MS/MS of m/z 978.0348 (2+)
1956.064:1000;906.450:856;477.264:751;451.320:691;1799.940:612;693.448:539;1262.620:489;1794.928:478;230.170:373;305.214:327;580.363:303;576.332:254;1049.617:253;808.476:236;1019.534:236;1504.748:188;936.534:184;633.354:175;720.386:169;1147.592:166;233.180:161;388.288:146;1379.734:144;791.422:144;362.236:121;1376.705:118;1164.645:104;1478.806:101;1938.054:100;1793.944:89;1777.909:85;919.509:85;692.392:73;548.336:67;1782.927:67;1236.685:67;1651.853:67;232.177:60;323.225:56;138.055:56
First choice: [TMTpro]-GDVGSADIQDLEK[TMTpro]
Assignment confidence: 0.99
Competing matches: nothing close
Formula: C71[13C]14H141N17[15N]4O30
Calculated monoisotopic mass: 1954.0504 Da
Mass error: +2.4 ppm
Explained intensity: 65%
Organism: Homo sapiens
Precursor neutral mass: 1954.055 Da
Order not shown by the fragments: none
Ions assigned: y1 +K[TMTpro] 451.320, y2 +E 580.363, y3 +L 693.448, y4 +D 808.476, y5 +Q 936.534, y6 +I 1049.617, y7 +D 1164.645, y10 +GSA 1379.734, y11 +V 1478.806, b1 +[TMTpro]-G 362.236, b2 +D 477.264, b3 +V 576.332, b4 +G 633.354, b5 +S 720.386, b6 +A 791.422, b7 +D 906.450, b8 +I 1019.534, b9 +Q 1147.592, b10 +D 1262.620, b12 +LE 1504.748, y5-17 919.509, a3 548.336, a5 692.392, tag ion 305.214

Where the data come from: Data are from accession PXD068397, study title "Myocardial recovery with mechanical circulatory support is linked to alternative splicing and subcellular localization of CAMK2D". Sample: Homo sapiens. The enzyme used for digestion was trypsin. For these measurements the instrument was Q Exactive HF-X. Where isotope peaks gave a fragment's charge, it was converted to its singly charged m/z.